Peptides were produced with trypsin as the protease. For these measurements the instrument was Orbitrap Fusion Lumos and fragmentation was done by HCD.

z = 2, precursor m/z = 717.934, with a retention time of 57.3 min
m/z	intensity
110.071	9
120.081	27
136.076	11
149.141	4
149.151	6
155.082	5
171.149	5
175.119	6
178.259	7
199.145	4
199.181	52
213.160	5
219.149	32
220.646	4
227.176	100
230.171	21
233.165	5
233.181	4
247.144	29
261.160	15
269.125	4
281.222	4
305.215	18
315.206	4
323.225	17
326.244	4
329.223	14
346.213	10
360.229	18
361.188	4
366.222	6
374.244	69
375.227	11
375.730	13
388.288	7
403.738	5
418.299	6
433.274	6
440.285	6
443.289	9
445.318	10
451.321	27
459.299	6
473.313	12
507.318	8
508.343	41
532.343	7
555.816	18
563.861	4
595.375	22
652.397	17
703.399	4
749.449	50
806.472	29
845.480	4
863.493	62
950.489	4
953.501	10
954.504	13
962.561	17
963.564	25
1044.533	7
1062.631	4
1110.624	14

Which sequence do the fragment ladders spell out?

A precursor at m/z 717.934 with charge 2+ means a neutral mass of 1433.853 Da.

For the y series, read from the C-terminus and start from water plus a proton (19.018):
y1 451.321: +432.303 = K(+304.21)
y2 508.343: +57.022 = G
y3 595.375: +87.032 = S
y4 652.397: +57.022 = G
y5 749.449: +97.052 = P
y6 806.472: +57.023 = G
y7 863.493: +57.021 = G
y8 962.561: +99.068 = V
Taking the last y ion from MH+ leaves 472.30 = an open gap

The b ladder begins at 1.007 (a proton) and is read from the N-terminus:
b2 227.176: +226.169 = perhaps L/I + L/I
b3 374.244: +147.068 = F
b4 473.313: +99.069 = V

That gives {226.169}FVVGGPGSGK[+304.2071]; these steps do not settle the rest.

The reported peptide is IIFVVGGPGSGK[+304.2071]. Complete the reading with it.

II weighs 226.168, for the gap of 226.169.
Total: 1433.857 Da calculated, 1433.853 Da from the precursor.

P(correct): 0.99
Peak identities: 120.081 -> immonium F, 155.082 -> GP internal, 171.149 -> VV-CO internal, 199.145 -> VV internal, 199.181 -> a2, 219.149 -> FV-CO internal, 227.176 -> b2, 233.165 -> IF-CO internal, 247.144 -> FV internal, 261.160 -> IF internal, 269.125 -> GGPG internal, 305.215 -> tag ion, 346.213 -> FVV internal, 360.229 -> IFV internal, 374.244 -> b3, 403.738 -> y6^2, 445.318 -> a4, 451.321 -> y1, 459.299 -> IFVV internal, 473.313 -> b4, 508.343 -> y2, 595.375 -> y3, 652.397 -> y4, 749.449 -> y5, 806.472 -> y6, 845.480 -> y7-H2O, 863.493 -> y7, 962.561 -> y8